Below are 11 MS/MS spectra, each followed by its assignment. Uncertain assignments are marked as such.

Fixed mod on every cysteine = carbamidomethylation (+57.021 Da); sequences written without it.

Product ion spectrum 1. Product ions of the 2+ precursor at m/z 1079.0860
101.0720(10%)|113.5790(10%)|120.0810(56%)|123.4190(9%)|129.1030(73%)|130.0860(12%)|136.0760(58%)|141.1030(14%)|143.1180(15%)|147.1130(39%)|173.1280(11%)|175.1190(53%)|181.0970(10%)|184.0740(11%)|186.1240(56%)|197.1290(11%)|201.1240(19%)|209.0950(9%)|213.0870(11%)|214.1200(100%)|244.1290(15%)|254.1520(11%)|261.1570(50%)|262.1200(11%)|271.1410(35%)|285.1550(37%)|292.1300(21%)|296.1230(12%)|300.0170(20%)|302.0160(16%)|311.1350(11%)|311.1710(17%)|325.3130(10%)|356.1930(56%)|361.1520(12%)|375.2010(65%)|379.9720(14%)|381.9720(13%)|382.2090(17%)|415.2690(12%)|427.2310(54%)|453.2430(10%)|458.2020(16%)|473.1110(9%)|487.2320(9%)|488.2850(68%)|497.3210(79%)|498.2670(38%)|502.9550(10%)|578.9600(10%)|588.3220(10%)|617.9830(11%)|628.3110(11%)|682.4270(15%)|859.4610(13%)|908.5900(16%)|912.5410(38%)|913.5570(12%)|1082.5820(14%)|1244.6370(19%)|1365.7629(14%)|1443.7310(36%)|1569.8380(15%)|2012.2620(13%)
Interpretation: NVGFGIGLENKDPTLILNNK selected as M+1
Confidence in the match: 85%
Other possibilities: NVGFGIGLEN(deam)KDPTLILNNK [5%]
From protein: FACT complex subunit ctc-2 (ctc-2, Q8X0X6)
Marked peaks, assuming the first: F immonium 120.0810 | y1-H2O 129.1030 | y1-NH3 130.0860 | y1 147.1130 | a2 186.1240 | b2 214.1200 | y2-NH3 244.1290 | y2 261.1570 | int GFG 262.1200 | b3 271.1410 | y3 375.2010 | b5-NH3 458.2020 | y4 488.2850 | b6 588.3220 | b7-NH3 628.3110 | b12 1244.6370

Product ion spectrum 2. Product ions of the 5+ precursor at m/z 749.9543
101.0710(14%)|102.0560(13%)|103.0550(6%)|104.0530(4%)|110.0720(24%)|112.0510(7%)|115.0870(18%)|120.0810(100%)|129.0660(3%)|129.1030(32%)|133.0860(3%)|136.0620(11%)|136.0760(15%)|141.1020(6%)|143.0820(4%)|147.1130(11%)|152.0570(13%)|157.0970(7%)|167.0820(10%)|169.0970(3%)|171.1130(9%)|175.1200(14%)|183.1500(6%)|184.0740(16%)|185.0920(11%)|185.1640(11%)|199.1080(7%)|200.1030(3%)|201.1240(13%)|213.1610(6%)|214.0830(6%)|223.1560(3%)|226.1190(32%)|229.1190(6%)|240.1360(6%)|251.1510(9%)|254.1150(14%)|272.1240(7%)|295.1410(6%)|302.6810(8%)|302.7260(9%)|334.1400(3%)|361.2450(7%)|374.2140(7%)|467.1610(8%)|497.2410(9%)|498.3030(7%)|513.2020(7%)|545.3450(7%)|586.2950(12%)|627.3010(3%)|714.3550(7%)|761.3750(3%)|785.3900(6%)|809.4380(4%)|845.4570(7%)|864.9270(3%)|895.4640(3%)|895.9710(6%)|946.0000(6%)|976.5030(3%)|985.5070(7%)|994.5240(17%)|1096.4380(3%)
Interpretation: VRGNSMSSGSAFPSS(ph)PQPTTASNSPFHHTLVHTIK selected as M+1
Confidence in the match: 15%
Other possibilities: VRGN(deam)S(ph)MSSGSAFPSSPQPTTASNSPFHHTLVHTIK [10%]; VRGNS(ph)MSSGSAFPSSPQPTTASNSPFHHTLVHTIK selected as M+1 [5%]; VRGNS(ph)MSSGSAFPSSPQ(deam)PTTASNSPFHHTLVHTIK [5%]
Marked peaks, assuming the first: Q immonium 101.0710 | M immonium 104.0530 | H immonium 110.0720 | b2-NH3 2+ 120.0810 | y1-H2O 129.1030 | y1 147.1130 | y3 361.2450 | b5-NH3 497.2410 | y4 498.3030 | b6-H2O 627.3010 | y14 2+ 809.4380 | y16 2+ 895.4640 | y16 2+ M+1 895.9710 | y17 2+ 946.0000 | y18-H2O 2+ 985.5070 | y18 2+ 994.5240

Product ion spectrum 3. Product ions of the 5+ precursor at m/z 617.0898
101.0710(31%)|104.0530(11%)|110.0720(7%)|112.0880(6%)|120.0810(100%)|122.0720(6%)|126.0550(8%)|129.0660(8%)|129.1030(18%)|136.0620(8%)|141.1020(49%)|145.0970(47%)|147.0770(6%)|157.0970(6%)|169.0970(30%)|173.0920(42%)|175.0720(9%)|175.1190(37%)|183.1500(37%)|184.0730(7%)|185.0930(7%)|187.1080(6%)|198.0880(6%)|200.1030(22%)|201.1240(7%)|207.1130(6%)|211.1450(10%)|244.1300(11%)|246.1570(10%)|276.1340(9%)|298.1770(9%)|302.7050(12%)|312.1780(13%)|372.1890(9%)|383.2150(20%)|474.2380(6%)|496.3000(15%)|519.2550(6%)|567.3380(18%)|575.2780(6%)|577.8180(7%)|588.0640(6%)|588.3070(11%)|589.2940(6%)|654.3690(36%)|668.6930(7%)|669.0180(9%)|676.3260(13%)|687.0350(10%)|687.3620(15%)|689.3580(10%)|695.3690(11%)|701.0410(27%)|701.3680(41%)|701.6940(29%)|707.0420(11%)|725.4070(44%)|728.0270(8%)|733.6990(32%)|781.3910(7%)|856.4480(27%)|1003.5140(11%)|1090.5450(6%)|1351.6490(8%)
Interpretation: TAAQFSVS(ph)PSTFQSPISSSSFMASALAHR selected as M+1
Confidence in the match: 50%
Other possibilities: TAAQFSVSPSTFQS(ph)PISSSSFMASALAHR selected as M+1 [25%]; TAAQFS(ph)VSPSTFQSPISSSSFMASALAHR selected as M+1 [10%]; TAAQFSVSPS(ph)TFQSPISSSSFMASALAHR selected as M+1 [5%]
From protein: 2-oxoglutarate reductase (NCU01439, Q7RWH3)
Marked peaks, assuming the first: Q immonium 101.0710 | M immonium 104.0530 | H immonium 110.0720 | R-NH3 immonium 112.0880 | F immonium 120.0810 | a2 145.0970 | int SS-CO 147.0770 | int PS-CO 157.0970 | int SV-H2O 169.0970 | b2 173.0920 | int SS 175.0720 | y1 175.1190 | int PI-CO 183.1500 | int PS 185.0930 | int SV 187.1080 | int AQ 200.1030 | int IS 201.1240 | int PI 211.1450 | b3 244.1300 | int QF 276.1340 | int SPI 298.1770 | y2 312.1780 | b4 372.1890 | y3 383.2150 | y4 496.3000 | b5 519.2550 | y5 567.3380 | y11 2+ 589.2940 | y6 654.3690 | y13 2+ 676.3260 | y7 725.4070 | y15 2+ 781.3910 | y8 856.4480 | y9 1003.5140 | y10 1090.5450 | y13 1351.6490

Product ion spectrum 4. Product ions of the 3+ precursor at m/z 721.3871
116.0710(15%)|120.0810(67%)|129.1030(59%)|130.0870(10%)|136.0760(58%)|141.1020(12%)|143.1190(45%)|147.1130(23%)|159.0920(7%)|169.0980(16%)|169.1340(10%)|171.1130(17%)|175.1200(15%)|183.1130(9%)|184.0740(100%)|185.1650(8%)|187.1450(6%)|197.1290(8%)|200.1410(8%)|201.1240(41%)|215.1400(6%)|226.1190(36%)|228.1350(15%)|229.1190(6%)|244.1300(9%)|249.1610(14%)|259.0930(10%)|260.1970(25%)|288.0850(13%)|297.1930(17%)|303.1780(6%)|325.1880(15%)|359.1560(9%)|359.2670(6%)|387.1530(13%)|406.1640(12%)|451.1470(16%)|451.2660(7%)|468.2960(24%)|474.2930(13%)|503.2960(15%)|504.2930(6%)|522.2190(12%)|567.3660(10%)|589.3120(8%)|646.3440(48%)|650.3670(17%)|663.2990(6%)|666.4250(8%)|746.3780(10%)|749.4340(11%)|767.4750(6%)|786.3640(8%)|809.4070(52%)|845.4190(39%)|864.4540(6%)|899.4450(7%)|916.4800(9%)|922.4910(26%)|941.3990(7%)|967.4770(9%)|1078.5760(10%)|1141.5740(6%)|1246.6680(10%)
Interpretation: no peptide assigned

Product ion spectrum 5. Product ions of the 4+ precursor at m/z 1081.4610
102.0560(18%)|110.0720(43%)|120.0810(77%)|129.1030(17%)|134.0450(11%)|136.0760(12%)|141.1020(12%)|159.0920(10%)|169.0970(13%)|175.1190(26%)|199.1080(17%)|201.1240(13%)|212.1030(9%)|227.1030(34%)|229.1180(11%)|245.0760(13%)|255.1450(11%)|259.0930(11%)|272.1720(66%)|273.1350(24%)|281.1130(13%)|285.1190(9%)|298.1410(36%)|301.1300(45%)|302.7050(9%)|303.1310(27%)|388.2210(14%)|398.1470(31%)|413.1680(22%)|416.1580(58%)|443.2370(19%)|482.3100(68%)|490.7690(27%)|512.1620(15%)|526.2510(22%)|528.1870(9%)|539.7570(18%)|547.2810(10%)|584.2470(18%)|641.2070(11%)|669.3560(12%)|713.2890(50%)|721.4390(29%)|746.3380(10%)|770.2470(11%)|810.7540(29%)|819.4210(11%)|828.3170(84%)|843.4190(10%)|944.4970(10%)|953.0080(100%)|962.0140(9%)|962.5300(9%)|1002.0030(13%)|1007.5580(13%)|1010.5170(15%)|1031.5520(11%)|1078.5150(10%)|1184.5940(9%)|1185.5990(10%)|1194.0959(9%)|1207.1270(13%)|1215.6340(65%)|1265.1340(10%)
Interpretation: HYDPAEDPS(ph)DDDEEVPEAIDPNKIDMDRVDGLS(ph)PLPR selected as M+1
Confidence in the match: 90%
Other possibilities: nothing close
From protein: Glc8 protein (NCU08859, V5ILS5)
Marked peaks: E immonium 102.0560 | H immonium 110.0720 | Y immonium 136.0760 | int PA-CO 141.1020 | int PA 169.0970 | y1 175.1190 | int PE-CO 199.1080 | int EV-CO 201.1240 | int PN 212.1030 | int PE 227.1030 | int EV 229.1180 | int ED 245.0760 | y2-NH3 255.1450 | int EE 259.0930 | y2 272.1720 | a2 273.1350 | int PAE 298.1410 | b2 301.1300 | b3-H2O 398.1470 | int DPAE 413.1680 | b3 416.1580 | y4 482.3100 | int PEAID 526.2510 | b5 584.2470 | y12-H3PO4 2+ 669.3560 | b6 713.2890 | y7-H3PO4 721.4390 | y7 819.4210 | b7 828.3170 | y22 3+ 843.4190 | y17-H3PO4 2+ 953.0080 | y17 2+ 1002.0030 | y18-H3PO4 2+ 1010.5170 | y22-H3PO4 2+ 1215.6340

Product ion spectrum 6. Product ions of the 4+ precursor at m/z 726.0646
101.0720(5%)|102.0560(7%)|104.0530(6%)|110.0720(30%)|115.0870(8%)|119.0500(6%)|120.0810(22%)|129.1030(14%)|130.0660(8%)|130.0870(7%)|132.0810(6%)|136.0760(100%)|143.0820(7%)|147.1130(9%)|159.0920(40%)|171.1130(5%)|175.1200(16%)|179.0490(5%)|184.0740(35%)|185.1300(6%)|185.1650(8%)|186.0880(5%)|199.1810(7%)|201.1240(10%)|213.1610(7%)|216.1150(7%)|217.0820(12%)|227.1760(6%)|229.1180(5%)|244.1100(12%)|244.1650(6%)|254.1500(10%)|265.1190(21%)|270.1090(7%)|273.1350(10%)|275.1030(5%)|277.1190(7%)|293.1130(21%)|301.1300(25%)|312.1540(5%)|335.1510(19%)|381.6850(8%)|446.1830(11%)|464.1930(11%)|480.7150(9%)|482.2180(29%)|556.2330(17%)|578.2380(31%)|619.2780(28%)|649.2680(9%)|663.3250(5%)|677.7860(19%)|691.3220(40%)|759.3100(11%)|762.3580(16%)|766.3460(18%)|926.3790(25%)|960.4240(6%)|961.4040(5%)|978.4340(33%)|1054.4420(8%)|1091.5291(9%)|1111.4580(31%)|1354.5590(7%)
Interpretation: HYYNLATDIYEYGWGQCFHFCR selected as M+1
Confidence in the match: 99%
Other possibilities: nothing close
From protein: Sterol 24-C-methyltransferase erg-4 (erg-4, Q9P3R1)
Marked peaks: Q immonium 101.0720 | E immonium 102.0560 | H immonium 110.0720 | F immonium 120.0810 | Y immonium 136.0760 | W immonium 159.0920 | y1 175.1200 | int LA 185.1300 | int GQ 186.0880 | int DI-CO 201.1240 | int GW-CO 216.1150 | int TD 217.0820 | int DI 229.1180 | int GW 244.1100 | int YE-CO 265.1190 | a2 273.1350 | int YE-H2O 275.1030 | int YE 293.1130 | b2 301.1300 | y2 335.1510 | b6 2+ 381.6850 | b3-H2O 446.1830 | b3 464.1930 | b8-H2O 2+ 480.7150 | y3 482.2180 | y8 2+ 556.2330 | b4 578.2380 | y4 619.2780 | y9 2+ 649.2680 | a5 663.3250 | y10 2+ 677.7860 | b5 691.3220 | y11 2+ 759.3100 | b6 762.3580 | y5 766.3460 | y6 926.3790 | b8-H2O 960.4240 | b8-NH3 961.4040 | b8 978.4340 | y7 1054.4420 | b9 1091.5291 | y8 1111.4580 | y10 1354.5590

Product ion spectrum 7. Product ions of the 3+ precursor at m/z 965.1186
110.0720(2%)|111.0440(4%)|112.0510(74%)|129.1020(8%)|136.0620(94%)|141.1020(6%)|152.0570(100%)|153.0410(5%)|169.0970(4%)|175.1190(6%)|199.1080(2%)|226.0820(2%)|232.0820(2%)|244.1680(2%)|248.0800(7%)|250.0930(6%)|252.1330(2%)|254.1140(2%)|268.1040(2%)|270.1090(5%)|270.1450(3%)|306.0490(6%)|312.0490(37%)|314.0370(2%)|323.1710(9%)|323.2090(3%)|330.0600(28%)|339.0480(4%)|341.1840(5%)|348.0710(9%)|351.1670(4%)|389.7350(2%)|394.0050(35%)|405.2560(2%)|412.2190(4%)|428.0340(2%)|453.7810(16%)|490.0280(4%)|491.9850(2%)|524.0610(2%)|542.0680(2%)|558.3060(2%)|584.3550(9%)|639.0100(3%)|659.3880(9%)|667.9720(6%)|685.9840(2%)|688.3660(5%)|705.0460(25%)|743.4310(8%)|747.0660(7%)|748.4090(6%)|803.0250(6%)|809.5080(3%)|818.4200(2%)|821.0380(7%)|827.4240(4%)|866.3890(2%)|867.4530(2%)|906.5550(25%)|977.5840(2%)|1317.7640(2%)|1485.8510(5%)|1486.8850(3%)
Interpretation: EAS(ph)VASNGGASNTT(ph)PAPTAAAPPKPSRPK selected as M+1
Confidence in the match: 35%
Other possibilities: EAS(ph)VASNGGAS(ph)NTTPAPTAAAPPKPSRPK selected as M+1 [15%]; EAS(ph)VAS(ph)NGGASNTTPAPTAAAPPKPSRPK selected as M+1 [15%]; EASVAS(ph)NGGASNTT(ph)PAPTAAAPPKPSRPK selected as M+1 [10%]
Marked peaks, assuming the first: y1-H2O 129.1020 | y2 244.1680 | b3-H3PO4 270.1090 | y7 2+ 405.2560 | y8 2+ 453.7810 | y5 584.3550 | y13 2+ 659.3880 | y15 2+ 743.4310 | y7 809.5080 | y8 906.5550 | y9 977.5840 | y13 1317.7640 | y15 1485.8510

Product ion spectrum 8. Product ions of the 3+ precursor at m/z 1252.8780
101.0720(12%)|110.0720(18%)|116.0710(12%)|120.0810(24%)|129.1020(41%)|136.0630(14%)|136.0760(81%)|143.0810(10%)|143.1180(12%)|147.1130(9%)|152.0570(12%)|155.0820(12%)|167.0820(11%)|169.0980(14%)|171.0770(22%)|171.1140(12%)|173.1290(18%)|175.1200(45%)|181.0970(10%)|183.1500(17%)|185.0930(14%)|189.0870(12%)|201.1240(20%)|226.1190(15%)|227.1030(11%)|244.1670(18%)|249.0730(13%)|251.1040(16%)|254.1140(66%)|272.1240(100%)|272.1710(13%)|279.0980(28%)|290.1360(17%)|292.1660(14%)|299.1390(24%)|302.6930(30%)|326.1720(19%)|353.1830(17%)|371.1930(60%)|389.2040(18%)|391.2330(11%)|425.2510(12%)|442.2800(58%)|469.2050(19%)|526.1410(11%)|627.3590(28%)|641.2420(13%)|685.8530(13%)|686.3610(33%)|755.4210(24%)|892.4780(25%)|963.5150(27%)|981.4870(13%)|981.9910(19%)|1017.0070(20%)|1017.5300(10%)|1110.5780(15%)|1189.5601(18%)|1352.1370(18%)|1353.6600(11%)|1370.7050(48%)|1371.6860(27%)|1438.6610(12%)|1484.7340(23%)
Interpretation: STTVVS(ph)EGNPLDESMS(ph)PTAHANPYFAHQGQPGLR selected as M+1
Confidence in the match: 55%
Other possibilities: STTVVS(ph)EGNPLDES(ph)MSPTAHANPYFAHQGQPGLR selected as M+1 [30%]
From protein: Serine/threonine-protein kinase nrc-2 (nrc-2, O42626)
Marked peaks, assuming the first: Q immonium 101.0720 | H immonium 110.0720 | F immonium 120.0810 | Y immonium 136.0760 | int GL-CO 143.1180 | int PG 155.0820 | b2-H2O 171.0770 | int GL 171.1140 | int TV-CO 173.1290 | y1 175.1200 | b2 189.0870 | int TV 201.1240 | int QP 226.1190 | b3-H2O 272.1240 | b3 290.1360 | int PLD 326.1720 | b4-H2O 371.1930 | b4 389.2040 | y4-NH3 425.2510 | y4 442.2800 | y6 627.3590 | y12 2+ 685.8530 | y12 2+ M+1 686.3610 | y7 755.4210 | y8 892.4780 | y9 963.5150 | y18 2+ 981.4870 | y18 2+ M+1 981.9910 | y10 1110.5780 | y22-H3PO4 2+ 1189.5601 | y25-H3PO4 2+ 1352.1370 | y12-NH3 1353.6600 | y12 1370.7050 | y13 1484.7340

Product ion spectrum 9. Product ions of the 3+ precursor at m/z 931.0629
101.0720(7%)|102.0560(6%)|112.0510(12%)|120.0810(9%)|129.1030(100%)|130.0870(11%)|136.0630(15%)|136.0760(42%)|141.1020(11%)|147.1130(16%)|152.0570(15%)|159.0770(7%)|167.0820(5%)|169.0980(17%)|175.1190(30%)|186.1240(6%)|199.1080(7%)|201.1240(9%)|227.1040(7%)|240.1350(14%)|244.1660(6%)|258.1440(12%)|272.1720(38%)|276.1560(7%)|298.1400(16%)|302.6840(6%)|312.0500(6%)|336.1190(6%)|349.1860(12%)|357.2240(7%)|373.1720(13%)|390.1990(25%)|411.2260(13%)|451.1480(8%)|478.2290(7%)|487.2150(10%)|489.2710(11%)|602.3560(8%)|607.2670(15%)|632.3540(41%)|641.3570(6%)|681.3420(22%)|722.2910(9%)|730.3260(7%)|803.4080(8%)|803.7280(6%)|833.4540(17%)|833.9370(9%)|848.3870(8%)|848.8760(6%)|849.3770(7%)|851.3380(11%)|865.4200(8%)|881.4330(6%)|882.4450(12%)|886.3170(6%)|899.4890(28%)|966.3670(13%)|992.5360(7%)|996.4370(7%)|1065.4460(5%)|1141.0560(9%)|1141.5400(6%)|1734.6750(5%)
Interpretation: GEKGDSSAGSRPDS(ph)AT(ph)EVPAELVNEK selected as M+1
Confidence in the match: 20%
Other possibilities: GEKGDSSAGS(ph)RPDSAT(ph)EVPAELVNEK selected as M+1 [15%]; GEKGDS(ph)SAGSRPDSAT(ph)EVPAELVNEK selected as M+1 [10%]; GEKGDSS(ph)AGSRPDSAT(ph)EVPAELVNEK selected as M+1 [10%]
Marked peaks, assuming the first: E immonium 102.0560 | y1-H2O 129.1030 | y1-NH3 130.0870 | y1 147.1130 | a2 159.0770 | y2-H2O 258.1440 | y2 276.1560 | b3-NH3 298.1400 | y3-NH3 373.1720 | y3 390.1990 | int PAEL 411.2260 | b5 487.2150 | y4 489.2710 | y5 602.3560 | y8-NH3 882.4450 | y8 899.4890 | y19 2+ 1065.4460

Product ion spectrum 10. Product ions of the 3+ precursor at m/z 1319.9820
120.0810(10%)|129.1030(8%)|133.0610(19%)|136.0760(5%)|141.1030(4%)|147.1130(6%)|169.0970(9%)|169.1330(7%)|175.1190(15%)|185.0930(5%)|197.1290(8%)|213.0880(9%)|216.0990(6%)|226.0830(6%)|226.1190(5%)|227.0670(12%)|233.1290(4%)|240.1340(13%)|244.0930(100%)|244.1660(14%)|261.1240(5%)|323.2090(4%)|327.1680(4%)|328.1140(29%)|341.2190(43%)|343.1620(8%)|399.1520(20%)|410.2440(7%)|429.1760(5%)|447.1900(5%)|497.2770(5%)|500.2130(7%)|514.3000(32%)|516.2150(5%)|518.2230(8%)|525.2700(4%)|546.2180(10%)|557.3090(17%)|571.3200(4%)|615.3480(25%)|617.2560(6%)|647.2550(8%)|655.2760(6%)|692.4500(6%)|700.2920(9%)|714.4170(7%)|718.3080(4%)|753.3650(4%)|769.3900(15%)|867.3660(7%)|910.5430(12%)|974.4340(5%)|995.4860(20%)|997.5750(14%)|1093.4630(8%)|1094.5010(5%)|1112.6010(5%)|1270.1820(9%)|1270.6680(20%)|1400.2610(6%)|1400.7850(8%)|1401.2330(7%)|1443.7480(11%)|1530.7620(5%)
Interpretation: DQVPDDAFATPVLATPARPLTPQVYTVPEPDFS(ph)PPK selected as M+1
Confidence in the match: 90%
Other possibilities: nothing close
From protein: Involucrin repeat protein (NCU02793, V5IQQ3)
Marked peaks: F immonium 120.0810 | y1-H2O 129.1030 | Y immonium 136.0760 | int PA-CO 141.1030 | y1 147.1130 | int PA 169.0970 | int VP-CO 169.1330 | int PD-CO 185.0930 | int VP 197.1290 | int PD 213.0880 | a2 216.0990 | b2-H2O 226.0830 | int PQ 226.1190 | b2-NH3 227.0670 | b2 244.0930 | y2 244.1660 | y3-H2O 323.2090 | int TPQ 327.1680 | int PDD 328.1140 | y3 341.2190 | b3 343.1620 | int PDDA 399.1520 | y4-H3PO4 410.2440 | int PDDAF 546.2180 | y5-H3PO4 557.3090 | int PDDAFA 617.2560 | y7-H3PO4 769.3900 | y7 867.3660 | y9-H3PO4 995.4860 | y9 1093.4630 | y26-H3PO4 2+ 1400.2610

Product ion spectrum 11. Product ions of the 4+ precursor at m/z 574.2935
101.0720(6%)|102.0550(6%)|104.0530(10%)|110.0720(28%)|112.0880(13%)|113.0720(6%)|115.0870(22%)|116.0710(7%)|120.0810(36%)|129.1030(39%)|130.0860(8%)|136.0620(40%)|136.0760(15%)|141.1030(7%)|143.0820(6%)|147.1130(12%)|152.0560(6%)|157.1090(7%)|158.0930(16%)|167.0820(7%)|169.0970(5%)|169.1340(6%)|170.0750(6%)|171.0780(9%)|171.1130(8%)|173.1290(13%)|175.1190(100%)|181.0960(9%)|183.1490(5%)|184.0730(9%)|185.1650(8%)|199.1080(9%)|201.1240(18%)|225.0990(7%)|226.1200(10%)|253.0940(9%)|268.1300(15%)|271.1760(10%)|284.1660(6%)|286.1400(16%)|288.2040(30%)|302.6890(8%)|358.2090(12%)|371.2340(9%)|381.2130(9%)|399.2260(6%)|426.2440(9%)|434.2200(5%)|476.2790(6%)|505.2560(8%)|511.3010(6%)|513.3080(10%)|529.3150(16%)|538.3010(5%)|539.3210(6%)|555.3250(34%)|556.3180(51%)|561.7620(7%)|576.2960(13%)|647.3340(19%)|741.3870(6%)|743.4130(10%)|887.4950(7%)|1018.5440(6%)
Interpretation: unknown

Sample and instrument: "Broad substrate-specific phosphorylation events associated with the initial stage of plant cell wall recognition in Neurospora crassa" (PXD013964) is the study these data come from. The sample was sourced from Neurospora crassa. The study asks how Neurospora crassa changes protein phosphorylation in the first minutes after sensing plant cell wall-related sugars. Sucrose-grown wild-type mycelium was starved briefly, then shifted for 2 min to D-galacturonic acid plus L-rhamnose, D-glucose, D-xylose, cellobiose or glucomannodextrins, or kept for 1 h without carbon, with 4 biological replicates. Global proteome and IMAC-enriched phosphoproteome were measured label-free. Cleavage enzyme: trypsin. Mass spectrometer: Q Exactive.